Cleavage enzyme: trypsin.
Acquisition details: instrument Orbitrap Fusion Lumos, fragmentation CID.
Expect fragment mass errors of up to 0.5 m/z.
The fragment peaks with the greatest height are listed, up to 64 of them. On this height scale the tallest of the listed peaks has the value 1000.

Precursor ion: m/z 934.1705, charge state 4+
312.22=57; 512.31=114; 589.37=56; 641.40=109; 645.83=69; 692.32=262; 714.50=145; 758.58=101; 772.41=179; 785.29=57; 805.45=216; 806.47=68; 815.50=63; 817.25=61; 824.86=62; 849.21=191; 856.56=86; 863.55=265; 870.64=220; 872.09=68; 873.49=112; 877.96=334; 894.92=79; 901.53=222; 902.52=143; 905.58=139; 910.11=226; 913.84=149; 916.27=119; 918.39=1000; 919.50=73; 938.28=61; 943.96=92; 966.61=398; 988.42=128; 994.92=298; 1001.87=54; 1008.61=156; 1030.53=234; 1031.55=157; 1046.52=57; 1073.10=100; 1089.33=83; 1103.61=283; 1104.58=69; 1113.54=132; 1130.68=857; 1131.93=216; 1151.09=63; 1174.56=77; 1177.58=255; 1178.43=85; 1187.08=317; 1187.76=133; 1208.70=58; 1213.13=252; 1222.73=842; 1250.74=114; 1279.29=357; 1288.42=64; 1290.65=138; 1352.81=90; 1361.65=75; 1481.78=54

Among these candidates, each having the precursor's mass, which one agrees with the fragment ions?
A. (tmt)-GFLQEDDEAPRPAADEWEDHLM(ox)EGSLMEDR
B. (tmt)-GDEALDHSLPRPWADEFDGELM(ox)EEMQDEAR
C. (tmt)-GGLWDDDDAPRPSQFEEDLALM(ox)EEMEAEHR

Option C: (tmt)-GGLWDDDDAPRPSQFEEDLALM(ox)EEMEAEHR.

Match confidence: confident, 98%
Peak identities: 312.22 y2, 512.31 y4, 589.37 y9++, 641.40 y5, 645.83 y10++, 714.50 b11++, 758.58 b5, 772.41 y6, 870.64 b14++, 873.49 b6, 877.96 y22+++, 901.53 y7, 902.52 y7 isotope, 916.27 y23+++ or y15-NH3++, 943.96 b15++, 988.42 b7, 1008.61 b16++, 1030.53 y8, 1031.55 y8 isotope, 1073.10 b17++, 1103.61 b8, 1104.58 b8 isotope, 1130.68 b18++, 1174.56 b9, 1177.58 y9, 1178.43 y9 isotope, 1187.08 b19++, 1222.73 b20++, 1279.29 b21++, 1290.65 y10, 1352.81 b22++, 1361.65 y11, 1481.78 b24++